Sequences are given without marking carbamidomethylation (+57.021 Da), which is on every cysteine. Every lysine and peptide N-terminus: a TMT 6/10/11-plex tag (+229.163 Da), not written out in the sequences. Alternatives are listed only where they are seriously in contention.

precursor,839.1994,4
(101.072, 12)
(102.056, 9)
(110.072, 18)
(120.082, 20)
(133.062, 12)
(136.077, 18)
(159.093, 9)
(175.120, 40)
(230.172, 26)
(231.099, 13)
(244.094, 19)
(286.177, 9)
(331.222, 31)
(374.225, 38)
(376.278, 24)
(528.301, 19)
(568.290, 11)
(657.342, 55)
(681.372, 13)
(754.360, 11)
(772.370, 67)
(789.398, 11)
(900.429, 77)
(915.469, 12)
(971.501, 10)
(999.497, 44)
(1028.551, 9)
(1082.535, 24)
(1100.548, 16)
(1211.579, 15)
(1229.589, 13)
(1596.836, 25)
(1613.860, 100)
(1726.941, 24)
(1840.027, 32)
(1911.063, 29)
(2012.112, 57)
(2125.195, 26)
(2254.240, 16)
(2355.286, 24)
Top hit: GSPGEDQVTELTALLPGYHLLYAPGVDRR, almost certain
Chemical formula: C147[13C]4H238N39[15N]O46; Calculated mass: 3352.7618 Da; Precursor error: +2.0 ppm; Explained intensity: 90%; Source protein: Endonuclease (H16_A2371, Q0K955); Protein positions: 50-78; Taxon: Cupriavidus necator; Neutral mass: 3352.768 Da
Peak labels: y1 +R 175.12, y2 +R 331.22, y14 1613.86, y15 +L 1726.94, y16 +L 1840.03, y17 +A 1911.06, y18 +T 2012.11, y19 +L 2125.20, y20 +E 2254.24, y21 +T 2355.29, b2 +GS 374.23, b4 +PG 528.30, b5 +E 657.34, b6 +D 772.37, b7 +Q 900.43, b8 +V 999.50, b9 +T 1100.55, b10 +E 1229.59, y14-17 1596.84, b6-18 754.36, b9-18 1082.54, b10-18 1211.58, a8 971.50, int TE 231.10, int DQ 244.09, int LTA 286.18, int PGYHL 568.29, int PGYHLL 681.37, imm(Q) 101.07, imm(E) 102.06, imm(H) 110.07, imm(Y) 136.08, cleaved tag 230.17

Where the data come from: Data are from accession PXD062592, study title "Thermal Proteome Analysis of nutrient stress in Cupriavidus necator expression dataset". This one is from Cupriavidus necator H16. Conditions of this sample: strain: H16; material: cells. Protease: trypsin. Spectra were acquired on Q Exactive. The peak lists were processed by MaxQuant, which moves fragments of known charge to their 1+ m/z.